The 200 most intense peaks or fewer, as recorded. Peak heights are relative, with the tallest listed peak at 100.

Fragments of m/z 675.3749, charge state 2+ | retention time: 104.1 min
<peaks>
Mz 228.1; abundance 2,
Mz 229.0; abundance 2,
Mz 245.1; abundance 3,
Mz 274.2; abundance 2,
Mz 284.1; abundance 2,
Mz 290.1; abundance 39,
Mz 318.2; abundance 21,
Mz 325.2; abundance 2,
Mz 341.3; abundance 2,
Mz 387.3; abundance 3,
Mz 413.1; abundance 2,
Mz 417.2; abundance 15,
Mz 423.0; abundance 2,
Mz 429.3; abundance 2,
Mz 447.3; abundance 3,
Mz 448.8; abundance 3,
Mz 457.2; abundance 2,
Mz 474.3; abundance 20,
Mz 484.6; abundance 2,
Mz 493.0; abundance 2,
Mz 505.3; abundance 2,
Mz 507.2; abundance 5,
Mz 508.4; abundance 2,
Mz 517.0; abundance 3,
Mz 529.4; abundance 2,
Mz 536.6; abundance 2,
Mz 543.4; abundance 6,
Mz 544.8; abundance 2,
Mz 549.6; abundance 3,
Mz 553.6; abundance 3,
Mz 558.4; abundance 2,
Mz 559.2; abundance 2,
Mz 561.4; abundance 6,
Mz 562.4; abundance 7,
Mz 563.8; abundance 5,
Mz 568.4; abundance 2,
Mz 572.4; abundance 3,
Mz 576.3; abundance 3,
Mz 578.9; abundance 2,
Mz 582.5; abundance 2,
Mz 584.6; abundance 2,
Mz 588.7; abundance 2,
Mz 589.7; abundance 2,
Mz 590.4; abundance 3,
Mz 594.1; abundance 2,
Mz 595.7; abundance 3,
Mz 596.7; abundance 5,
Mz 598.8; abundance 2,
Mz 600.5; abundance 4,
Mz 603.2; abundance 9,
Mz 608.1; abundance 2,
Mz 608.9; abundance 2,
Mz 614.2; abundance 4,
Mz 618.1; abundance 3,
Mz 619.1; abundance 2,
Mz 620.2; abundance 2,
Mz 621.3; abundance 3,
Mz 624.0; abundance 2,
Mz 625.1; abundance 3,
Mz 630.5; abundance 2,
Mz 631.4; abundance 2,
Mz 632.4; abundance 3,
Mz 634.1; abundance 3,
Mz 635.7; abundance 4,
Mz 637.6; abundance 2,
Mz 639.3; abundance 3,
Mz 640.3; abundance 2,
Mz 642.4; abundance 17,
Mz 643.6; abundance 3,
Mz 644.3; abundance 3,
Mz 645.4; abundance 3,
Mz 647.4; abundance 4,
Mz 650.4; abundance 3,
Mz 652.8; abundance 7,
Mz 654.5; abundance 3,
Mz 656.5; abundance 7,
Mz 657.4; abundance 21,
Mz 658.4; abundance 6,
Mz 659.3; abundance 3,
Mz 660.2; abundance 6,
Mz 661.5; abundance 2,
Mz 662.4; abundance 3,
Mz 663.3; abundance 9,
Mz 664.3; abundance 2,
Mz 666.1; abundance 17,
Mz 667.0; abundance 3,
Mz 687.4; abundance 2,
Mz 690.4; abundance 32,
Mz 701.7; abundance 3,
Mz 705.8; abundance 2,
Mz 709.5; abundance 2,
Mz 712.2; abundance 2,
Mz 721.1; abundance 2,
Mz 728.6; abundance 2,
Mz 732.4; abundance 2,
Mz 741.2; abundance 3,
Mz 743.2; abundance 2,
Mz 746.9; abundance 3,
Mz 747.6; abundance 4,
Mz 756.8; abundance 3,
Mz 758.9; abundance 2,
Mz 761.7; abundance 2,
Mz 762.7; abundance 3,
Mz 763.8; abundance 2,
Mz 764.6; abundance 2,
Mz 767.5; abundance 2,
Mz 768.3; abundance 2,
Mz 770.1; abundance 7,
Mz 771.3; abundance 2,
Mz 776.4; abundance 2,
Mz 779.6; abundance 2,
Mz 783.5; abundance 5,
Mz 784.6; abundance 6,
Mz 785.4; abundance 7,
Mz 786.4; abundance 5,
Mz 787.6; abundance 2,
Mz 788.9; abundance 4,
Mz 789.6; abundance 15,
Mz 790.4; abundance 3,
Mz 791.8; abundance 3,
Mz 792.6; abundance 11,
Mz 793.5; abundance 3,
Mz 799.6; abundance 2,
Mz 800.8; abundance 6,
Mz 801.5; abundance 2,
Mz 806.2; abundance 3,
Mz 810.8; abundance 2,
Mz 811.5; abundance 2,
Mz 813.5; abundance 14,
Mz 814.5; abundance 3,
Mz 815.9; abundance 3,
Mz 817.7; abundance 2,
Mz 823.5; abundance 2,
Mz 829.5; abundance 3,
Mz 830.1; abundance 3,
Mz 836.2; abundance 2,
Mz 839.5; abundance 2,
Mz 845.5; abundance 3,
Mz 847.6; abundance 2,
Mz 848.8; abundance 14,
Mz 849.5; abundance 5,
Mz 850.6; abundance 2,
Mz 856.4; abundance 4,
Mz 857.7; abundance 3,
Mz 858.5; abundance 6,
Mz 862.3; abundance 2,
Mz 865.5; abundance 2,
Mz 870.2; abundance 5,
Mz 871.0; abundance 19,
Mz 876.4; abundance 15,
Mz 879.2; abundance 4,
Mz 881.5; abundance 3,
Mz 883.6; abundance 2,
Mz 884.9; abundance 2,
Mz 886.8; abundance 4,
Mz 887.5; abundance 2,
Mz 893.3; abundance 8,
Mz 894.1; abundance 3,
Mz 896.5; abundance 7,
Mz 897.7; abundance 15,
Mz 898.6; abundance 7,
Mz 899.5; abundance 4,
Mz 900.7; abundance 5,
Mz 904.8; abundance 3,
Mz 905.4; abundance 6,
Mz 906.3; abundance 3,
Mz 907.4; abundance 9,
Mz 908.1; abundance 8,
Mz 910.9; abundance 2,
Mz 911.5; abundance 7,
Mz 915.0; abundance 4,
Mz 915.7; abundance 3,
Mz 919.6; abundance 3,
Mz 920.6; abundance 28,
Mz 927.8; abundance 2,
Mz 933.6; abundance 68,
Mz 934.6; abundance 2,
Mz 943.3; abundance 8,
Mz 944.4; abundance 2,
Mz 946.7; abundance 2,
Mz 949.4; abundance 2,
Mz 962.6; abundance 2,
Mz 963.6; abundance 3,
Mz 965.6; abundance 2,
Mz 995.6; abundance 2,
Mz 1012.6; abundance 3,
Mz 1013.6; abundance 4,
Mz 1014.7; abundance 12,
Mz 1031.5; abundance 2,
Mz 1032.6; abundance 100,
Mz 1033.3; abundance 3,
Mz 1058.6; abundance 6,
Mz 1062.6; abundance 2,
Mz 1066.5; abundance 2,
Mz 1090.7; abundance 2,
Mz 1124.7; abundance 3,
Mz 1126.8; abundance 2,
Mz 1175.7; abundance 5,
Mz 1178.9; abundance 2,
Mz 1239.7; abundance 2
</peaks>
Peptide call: [Carbamidomethyl]-FIVGSVSESIVR [0.70]; else something else [0.30]
Observed mass: 1348.735 Da
Marked peaks: {"274.2": "y2", "290.1": "a2", "318.2": "b2", "387.3": "y3", "417.2": "b3", "474.3": "y4 or b4", "543.4": "b5-H2O", "603.2": "y5", "642.4": "b6-H2O", "690.4": "y6", "789.6": "y7", "790.4": "y7 13C", "876.4": "b8 or y8", "933.6": "y9", "934.6": "y9 13C", "1014.7": "y10-H2O", "1032.6": "y10", "1058.6": "b10-H2O", "1175.7": "b11"}

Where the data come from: The origin of the sample is Staphylococcus aureus subsp. aureus str. Newman. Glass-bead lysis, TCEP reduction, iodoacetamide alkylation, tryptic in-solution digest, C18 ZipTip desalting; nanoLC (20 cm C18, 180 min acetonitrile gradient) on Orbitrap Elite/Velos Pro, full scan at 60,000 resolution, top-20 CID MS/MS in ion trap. Enzyme: trypsin. Fragmentation by CID. Fragments were measured at unit resolution, so match them within 0.5 m/z.